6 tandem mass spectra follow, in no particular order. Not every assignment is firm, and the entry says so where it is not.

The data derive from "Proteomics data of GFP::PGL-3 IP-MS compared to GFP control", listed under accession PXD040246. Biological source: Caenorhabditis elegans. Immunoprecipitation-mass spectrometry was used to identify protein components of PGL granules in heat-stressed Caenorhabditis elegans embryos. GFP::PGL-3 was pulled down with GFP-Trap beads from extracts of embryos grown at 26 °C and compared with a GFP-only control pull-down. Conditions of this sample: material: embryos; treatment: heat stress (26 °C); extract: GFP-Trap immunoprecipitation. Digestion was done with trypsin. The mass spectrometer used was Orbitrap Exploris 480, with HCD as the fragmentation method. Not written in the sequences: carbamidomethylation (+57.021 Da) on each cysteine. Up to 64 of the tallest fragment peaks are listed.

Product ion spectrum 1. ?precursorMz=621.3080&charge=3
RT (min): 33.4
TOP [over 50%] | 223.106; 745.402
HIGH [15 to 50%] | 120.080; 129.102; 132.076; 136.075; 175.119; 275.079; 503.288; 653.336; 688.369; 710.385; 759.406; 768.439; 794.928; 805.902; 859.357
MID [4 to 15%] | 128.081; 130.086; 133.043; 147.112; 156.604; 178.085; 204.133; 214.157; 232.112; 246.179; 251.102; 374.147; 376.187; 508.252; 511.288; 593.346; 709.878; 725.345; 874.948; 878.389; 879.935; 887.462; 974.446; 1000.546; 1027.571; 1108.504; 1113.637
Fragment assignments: 136.075: imm(Y), 175.119: y(1), 223.106: a(2), 251.102: b(2), 503.288: y(4), 688.369: y(6), 759.406: y(7), 805.902: y(14)++, 887.462: y(8), 974.446: b(8), 1000.546: y(9), 1113.637: y(10)
Interpretation: SYMNDHLLQAGQQVTR as its M+1 isotope
Est. probability: 0.99
Alternative assignments: none in contention

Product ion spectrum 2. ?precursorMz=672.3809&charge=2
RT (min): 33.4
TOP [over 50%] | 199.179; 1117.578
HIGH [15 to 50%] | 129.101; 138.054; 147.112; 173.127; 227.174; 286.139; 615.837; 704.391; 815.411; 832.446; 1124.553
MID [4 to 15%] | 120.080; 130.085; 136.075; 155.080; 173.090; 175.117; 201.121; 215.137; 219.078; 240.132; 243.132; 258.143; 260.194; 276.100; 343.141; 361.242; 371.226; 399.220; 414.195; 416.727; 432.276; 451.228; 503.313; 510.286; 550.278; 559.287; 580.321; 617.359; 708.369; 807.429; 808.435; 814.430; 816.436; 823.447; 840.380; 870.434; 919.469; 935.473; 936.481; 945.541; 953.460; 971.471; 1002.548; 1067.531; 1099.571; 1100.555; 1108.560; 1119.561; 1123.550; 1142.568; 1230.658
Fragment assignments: 129.101: y(1)-H2O, 130.085: y(1)-NH3, 147.112: y(1), 155.080: internal-AT-H2O, 173.090: internal-AT, 199.179: a(2), 215.137: internal-TI, 227.174: b(2), 260.194: y(2), 286.139: internal-LN(deam)G, 361.242: y(3), 371.226: a(4), 399.220: b(4), 414.195: internal-N(deam)GLQ, 416.727: y(8)++, 432.276: y(4), 503.313: y(5), 559.287: y(11)++, 615.837: y(12)++, 617.359: y(6), 704.391: y(7), 814.430: y(8)-H2O, 815.411: y(8)-NH3, 832.446: y(8), 945.541: y(9), 1002.548: y(10), 1067.531: b(11)-NH3, 1099.571: y(11)-H2O, 1100.555: y(11)-NH3, 1117.578: y(11), 1230.658: y(12)
Interpretation: LLN(deam)GLQSNAATIK
Est. probability: 0.99
Alternative assignments: none in contention

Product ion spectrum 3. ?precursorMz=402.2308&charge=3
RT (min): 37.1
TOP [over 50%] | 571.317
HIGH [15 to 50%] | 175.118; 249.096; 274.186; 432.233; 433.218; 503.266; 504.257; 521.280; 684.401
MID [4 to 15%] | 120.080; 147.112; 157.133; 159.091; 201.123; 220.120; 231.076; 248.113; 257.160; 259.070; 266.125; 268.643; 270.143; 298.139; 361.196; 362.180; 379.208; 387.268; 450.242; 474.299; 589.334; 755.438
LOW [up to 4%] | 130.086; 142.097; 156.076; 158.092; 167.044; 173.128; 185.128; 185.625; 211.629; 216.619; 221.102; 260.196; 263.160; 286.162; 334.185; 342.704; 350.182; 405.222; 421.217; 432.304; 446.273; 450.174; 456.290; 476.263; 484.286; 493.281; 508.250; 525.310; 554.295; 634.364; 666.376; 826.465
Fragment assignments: 157.133: internal-LA-CO, 158.092: y(1)-NH3, 173.128: internal-SL-CO, 175.118: y(1), 185.128: internal-LA, 185.625: y(3)-NH3++, 201.123: internal-SL, 216.619: b(4)-H2O++, 248.113: b(2)-H2O, 249.096: b(2)-NH3, 257.160: y(2)-NH3, 266.125: b(2), 274.186: y(2), 286.162: y(5)++, 298.139: internal-LD(-h2o)S, 342.704: y(6)++, 361.196: b(3)-H2O, 362.180: b(3)-NH3, 379.208: b(3), 387.268: y(3), 432.233: b(4)-H2O, 433.218: b(4)-NH3, 450.242: b(4), 456.290: y(4)-H2O, 474.299: y(4), 503.266: b(5)-H2O, 504.257: b(5)-NH3, 521.280: b(5), 554.295: y(5)-NH3, 571.317: y(5), 634.364: b(6), 684.401: y(6), 755.438: y(7)
Interpretation: QHLAALD(-h2o)SLVR
Est. probability: 0.80
Alternative assignments: QHLAALDS(-h2o)LVR 0.05
The fragments leave the site open.

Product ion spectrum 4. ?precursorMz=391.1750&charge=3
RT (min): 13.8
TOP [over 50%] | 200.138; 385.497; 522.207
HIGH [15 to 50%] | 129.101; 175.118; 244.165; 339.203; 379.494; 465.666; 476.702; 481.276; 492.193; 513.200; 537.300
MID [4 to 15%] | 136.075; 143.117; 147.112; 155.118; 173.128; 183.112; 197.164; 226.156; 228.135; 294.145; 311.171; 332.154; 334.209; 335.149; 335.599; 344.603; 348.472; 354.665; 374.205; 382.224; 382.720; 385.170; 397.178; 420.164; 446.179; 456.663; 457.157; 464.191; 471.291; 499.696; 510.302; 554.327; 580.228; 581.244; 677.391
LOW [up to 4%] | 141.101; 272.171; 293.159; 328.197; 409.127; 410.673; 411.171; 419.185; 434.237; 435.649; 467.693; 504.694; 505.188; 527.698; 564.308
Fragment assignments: 175.118: y(1), 335.149: y(2), 335.599: y(5)-H2O++, 344.603: y(5)++, 348.472: y(8)+++, 354.665: b(6)++, 385.170: precursor-H2O+++, 385.497: precursor-NH3+++, 409.127: y(6)++, 410.673: b(7)-NH3++, 419.185: b(7)++, 446.179: y(3)-H2O, 456.663: y(7)-H2O++, 457.157: y(7)-NH3++, 464.191: y(3), 465.666: y(7)++, 513.200: y(8)-H2O++, 522.207: y(8)++
Interpretation: KLLEGEECR plus a calcium ion in place of two protons (+37.947 Da), site not determined
Est. probability: 0.90
Alternative assignments: none in contention

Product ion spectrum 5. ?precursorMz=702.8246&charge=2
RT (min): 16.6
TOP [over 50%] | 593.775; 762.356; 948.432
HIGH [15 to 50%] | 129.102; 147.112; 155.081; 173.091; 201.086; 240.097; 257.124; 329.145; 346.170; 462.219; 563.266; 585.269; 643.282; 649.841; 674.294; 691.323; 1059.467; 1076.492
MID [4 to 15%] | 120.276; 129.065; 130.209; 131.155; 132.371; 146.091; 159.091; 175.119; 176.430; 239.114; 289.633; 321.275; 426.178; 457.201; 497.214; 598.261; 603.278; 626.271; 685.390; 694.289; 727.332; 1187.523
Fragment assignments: 129.102: y(1)-H2O, 147.112: y(1), 159.091: imm(W), 173.091: a(2), 201.086: b(2), 257.124: internal-QQ, 329.145: b(3), 346.170: y(6)++, 457.201: b(4), 462.219: y(4), 563.266: y(5), 593.775: y(10)-H2O++, 643.282: b(5), 674.294: y(6)-NH3, 691.323: y(6), 762.356: y(7), 948.432: y(8), 1059.467: y(9)-NH3, 1076.492: y(9), 1187.523: y(10)-NH3
Interpretation: AEQQWAQTGEEK
Est. probability: 0.99
Alternative assignments: none in contention

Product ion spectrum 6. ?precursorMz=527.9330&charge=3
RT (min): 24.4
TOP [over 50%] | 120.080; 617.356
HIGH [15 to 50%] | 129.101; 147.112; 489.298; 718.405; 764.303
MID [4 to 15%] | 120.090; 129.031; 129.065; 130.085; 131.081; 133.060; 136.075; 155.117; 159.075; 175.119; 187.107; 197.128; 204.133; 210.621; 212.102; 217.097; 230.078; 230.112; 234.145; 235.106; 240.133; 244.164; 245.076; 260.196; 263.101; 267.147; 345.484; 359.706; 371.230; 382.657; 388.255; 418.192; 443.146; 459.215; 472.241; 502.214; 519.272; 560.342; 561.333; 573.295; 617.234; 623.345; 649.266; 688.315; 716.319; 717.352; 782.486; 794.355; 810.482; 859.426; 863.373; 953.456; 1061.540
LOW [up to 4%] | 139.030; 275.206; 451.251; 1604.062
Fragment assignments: 120.080: imm(F), 129.065: internal-GA, 129.101: y(1)-H2O, 130.085: y(1)-NH3, 131.081: internal-TG-CO, 147.112: y(1), 159.075: internal-TG, 212.102: internal-TQ-H2O, 230.112: internal-TQ, 235.106: a(2), 245.076: internal-DE, 260.196: y(2), 263.101: b(2), 359.706: y(7)++, 371.230: y(3)-NH3, 382.657: b(6)++, 388.255: y(3), 472.241: internal-KEDV, 489.298: y(4), 502.214: b(9)-H2O++, 560.342: y(5), 617.356: y(6), 717.352: y(13)++, 718.405: y(7), 764.303: b(6), 863.373: b(7), 1061.540: y(10)
Interpretation: FDEKEDVTGATQLK as its M+1 isotope
Est. probability: 0.99
Alternative assignments: none in contention